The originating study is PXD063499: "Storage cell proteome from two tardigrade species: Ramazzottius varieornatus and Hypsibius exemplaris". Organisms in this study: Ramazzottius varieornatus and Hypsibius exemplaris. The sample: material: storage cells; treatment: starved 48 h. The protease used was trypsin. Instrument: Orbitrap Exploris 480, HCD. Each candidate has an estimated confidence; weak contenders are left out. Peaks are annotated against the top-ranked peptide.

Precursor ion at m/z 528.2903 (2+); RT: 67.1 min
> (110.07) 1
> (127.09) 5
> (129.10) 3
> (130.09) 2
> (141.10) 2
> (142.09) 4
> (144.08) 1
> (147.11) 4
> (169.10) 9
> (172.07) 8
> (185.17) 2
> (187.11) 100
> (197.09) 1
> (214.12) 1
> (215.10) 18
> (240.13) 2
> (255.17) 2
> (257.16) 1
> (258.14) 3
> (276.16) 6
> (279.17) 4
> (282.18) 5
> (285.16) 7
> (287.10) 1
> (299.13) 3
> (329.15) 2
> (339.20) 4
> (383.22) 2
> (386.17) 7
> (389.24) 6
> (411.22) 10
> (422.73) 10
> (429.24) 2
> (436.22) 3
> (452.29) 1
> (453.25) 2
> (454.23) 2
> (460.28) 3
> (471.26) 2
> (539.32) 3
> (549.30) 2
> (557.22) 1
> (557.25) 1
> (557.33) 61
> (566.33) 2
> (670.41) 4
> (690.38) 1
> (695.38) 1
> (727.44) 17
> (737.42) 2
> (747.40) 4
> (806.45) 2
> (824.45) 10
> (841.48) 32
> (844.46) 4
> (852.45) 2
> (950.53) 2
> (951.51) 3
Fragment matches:
147.11  y1
276.16  y2
389.24  y3
460.28  y4
557.33  y5
279.17  y5++
670.41  y6
727.44  y7
841.48  y8
215.10  b2
329.15  b3
386.17  b4
129.10  y1-H2O
130.09  y1-NH3
258.14  y2-H2O
539.32  y5-H2O
824.45  y8-NH3
197.09  b2-H2O
187.11  a2
141.10  int(PA-CO)
144.08  int(NG-CO)
169.10  int(PA)
172.07  int(NG)
214.12  int(VN)
282.18  int(LPA)
285.16  int(NGL)
339.20  int(GLPA)
411.22  int(PALE)
Proposed peptide: DVNGLPALEK - 99%
Modified residues: none | Theoretical neutral mass: 1054.5659 Da | Precursor mass error: +0.2 ppm | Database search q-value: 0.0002 | Protein match: Serpin domain-containing protein (RvY_19457-1, A0A1D1WAA6) | Position in protein: 287-296 | Protein's organism: Ramazzottius varieornatus | Measured neutral mass: 1054.566 Da | Residues the ladder does not order: D1-V2